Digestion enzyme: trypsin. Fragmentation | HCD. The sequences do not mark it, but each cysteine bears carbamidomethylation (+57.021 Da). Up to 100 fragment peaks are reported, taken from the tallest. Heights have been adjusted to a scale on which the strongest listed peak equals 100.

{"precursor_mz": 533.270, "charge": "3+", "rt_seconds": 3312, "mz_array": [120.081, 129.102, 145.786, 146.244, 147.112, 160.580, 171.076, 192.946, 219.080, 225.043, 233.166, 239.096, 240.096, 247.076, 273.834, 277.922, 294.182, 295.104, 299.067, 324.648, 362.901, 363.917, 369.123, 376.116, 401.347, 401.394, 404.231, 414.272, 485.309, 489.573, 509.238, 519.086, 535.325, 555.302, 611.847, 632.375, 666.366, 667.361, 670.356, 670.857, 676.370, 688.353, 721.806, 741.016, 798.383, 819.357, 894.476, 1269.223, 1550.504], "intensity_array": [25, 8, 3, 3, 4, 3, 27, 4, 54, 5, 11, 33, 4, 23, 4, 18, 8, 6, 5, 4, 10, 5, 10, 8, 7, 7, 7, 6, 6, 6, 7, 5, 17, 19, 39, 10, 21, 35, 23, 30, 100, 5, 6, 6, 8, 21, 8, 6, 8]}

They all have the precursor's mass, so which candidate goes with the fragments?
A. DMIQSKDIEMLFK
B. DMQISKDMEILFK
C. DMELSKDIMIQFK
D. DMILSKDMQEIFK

C = DMELSKDIMIQFK. b and y ion matches: 5 for A, 4 for B, 11 for C and 4 for D.

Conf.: very high, 99%
Annotation:
y1: 147.112
y2: 294.182
y4: 535.325
y5: 666.366
y7: 894.476
y9++: 555.302
y10++: 611.847
y11++: 676.370
b2: 247.076
b3: 376.116
b7: 819.357
y1-H2O: 129.102
y3-H2O: 404.231
y11-H2O++: 667.361
a2: 219.080
imm(F): 120.081